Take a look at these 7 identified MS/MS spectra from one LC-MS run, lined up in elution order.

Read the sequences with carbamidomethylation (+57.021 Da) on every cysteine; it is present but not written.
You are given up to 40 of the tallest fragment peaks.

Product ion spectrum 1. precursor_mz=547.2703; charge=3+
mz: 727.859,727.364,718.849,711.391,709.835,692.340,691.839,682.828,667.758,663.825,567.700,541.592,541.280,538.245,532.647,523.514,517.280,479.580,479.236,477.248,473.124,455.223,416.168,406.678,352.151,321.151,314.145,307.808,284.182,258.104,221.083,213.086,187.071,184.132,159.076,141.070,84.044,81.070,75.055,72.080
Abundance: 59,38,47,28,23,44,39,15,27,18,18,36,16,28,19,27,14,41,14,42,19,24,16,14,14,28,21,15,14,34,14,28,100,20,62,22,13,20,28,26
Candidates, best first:
  GEAGTGDVNQAVTHQR (0.90)
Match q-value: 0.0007
Peak identities:
b(2)	187.07
a(2)	159.08
y(14)++ iso1	727.86
y(14)-NH3++	718.85
y(13)++ iso1	692.34
y(8)++	477.25
y(13)++	691.84
y(14)++	727.36
p-NH3+++	541.59
b(3)	258.10
y(6)	711.39
immonium V	72.08
int. NQA	314.15
y(4)	541.28
y(13)-H2O++	682.83
immonium E-H2O	84.04

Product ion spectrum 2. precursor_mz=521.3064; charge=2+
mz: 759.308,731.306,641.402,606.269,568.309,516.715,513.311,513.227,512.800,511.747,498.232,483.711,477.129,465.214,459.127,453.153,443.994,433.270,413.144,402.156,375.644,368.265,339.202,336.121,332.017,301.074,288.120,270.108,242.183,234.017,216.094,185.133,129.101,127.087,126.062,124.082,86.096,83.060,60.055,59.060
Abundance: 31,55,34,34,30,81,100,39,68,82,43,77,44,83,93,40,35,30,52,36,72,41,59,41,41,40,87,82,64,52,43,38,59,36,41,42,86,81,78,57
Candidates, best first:
  GTEIKGPIAR (0.90)
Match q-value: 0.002
Peak identities:
y(5)	513.31
b(3)	288.12
immonium L/I	86.10
b(3)-H2O	270.11
p-NH3++	512.80
int. GPIA	339.20
y(6)	641.40
b(6)-H2O	568.31
y(8)-H2O++	433.27

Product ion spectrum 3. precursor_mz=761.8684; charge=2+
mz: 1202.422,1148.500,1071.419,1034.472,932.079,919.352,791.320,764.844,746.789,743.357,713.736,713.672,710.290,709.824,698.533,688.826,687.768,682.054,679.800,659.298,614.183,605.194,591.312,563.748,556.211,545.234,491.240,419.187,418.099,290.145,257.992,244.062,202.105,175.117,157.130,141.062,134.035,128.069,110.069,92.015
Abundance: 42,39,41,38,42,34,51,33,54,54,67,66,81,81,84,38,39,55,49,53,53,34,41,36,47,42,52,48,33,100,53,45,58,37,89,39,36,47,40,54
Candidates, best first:
  FRADGDETVLEDR (0.90)
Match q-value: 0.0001
Peak identities:
y(2)	290.15
b(7)	791.32
y(12)-NH3++	679.80
y(3)	419.19
y(10)	1148.50
y(1)	175.12

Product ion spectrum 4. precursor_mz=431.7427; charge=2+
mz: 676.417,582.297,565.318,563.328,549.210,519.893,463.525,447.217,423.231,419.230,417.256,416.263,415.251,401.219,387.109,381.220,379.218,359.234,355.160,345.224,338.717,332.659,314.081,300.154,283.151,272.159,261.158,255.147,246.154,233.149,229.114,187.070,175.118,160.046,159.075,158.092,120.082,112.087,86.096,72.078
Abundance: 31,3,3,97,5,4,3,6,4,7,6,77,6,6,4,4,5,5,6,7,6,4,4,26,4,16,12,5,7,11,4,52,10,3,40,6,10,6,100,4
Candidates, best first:
  DALFGLAR (0.85)
  ADLFALGR (0.10)
The fragments do not clearly separate these candidates.
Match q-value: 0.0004
Peak identities (top candidate):
immonium L/I	86.10
y(5)	563.33
y(4)	416.26
b(2)	187.07
a(2)	159.08
y(6)	676.42
b(3)	300.15
a(3)	272.16
int. LF	261.16
immonium F	120.08
y(1)	175.12
y(2)	246.15
a(4)	419.23
immonium R-NH3	112.09
y(6)++	338.72
b(4)	447.22
y(1)-NH3	158.09
y(3)	359.23
p-NH3++	423.23

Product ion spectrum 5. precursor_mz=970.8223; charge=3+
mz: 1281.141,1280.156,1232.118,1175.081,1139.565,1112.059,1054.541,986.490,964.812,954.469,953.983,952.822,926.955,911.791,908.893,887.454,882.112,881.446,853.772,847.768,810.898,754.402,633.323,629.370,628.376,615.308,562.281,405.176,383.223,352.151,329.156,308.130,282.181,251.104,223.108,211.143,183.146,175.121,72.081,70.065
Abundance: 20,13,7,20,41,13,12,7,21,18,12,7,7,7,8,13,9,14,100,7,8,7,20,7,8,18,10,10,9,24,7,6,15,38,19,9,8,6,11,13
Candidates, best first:
  SYTPLAGGGTVGGTAEQYVSEEKPSGVIR (0.90)
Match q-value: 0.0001
Peak identities:
y(26)+++	853.77
y(23)++	1139.57
b(2)	251.10
b(3)	352.15
p-H2O+++	964.81
b(6)	633.32
y(24)++	1175.08
a(2)	223.11
b(6)-H2O	615.31
int. PLA	282.18
y(27)+++	887.45
y(26)++	1280.16
immonium P	70.07
y(18)++	953.98
immonium V	72.08
b(5)	562.28
int. PL	211.14
y(6)	628.38
b(11)-H2O	986.49
y(1)	175.12

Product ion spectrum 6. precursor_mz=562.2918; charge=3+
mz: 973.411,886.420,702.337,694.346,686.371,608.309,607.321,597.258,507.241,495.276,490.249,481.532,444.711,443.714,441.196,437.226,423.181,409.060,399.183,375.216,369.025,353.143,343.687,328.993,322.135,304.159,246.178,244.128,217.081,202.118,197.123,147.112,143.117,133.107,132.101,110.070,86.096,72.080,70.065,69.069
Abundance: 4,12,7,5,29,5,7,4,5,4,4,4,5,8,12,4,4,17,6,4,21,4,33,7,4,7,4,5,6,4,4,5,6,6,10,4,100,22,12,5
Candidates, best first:
  DPSVESSIAIPVDEVK (0.90)
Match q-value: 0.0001
Peak identities:
immonium L/I	86.10
y(6)++	343.69
y(6)	686.37
immonium V	72.08
int. PVDE	441.20
immonium P	70.07
b(9)	886.42
b(4)	399.18
int. ES	217.08
y(1)	147.11
b(6)-H2O	597.26
y(3)	375.22
y(2)	246.18
y(4)	490.25

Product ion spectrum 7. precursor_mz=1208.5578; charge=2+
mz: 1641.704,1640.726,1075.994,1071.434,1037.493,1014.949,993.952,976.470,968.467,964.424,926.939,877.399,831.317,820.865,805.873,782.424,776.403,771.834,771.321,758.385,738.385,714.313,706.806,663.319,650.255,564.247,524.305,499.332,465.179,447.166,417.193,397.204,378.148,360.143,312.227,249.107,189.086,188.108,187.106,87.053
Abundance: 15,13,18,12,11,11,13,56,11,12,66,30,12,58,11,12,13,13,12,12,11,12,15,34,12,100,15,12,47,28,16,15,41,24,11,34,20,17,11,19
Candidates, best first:
  DASGHIDDPYGGNIEVLVVSETE (0.90)
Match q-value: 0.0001
Peak identities:
y(5)	564.25
b(18)++	926.94
b(16)++	820.87
b(19)++	976.47
y(4)	465.18
y(3)	378.15
y(2)	249.11
y(6)	663.32
b(17)++	877.40
y(4)-H2O	447.17
y(3)-H2O	360.14
b(21)-NH3++	1075.99
int. VSET	417.19
b(14)++	706.81
b(16)	1640.73
y(7)	776.40
b(10)	1071.43
b(15)++	771.32
y(7)-H2O	758.39
b(13)++	650.26
int. VLV	312.23
int. VS	187.11

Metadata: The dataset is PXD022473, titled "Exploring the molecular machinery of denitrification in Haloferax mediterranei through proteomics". This one is from Haloferax mediterranei ATCC 33500. Experimental condition: strain: R-4 (ATCC 33500); material: membrane fraction (detergent micelles); genotype: wild type; treatment: anaerobic with 50 mM nitrate (denitrifying); time: 6 days anaerobic incubation; medium: 20% salt water with 0.5% yeast extract; extract: Triton X-100 solubilised membrane proteins; method: reversed-phase peptide LC, positive ESI QTOF, Auto MS/MS. The digesting enzyme was trypsin. The technique used to fragment the peptides was CID.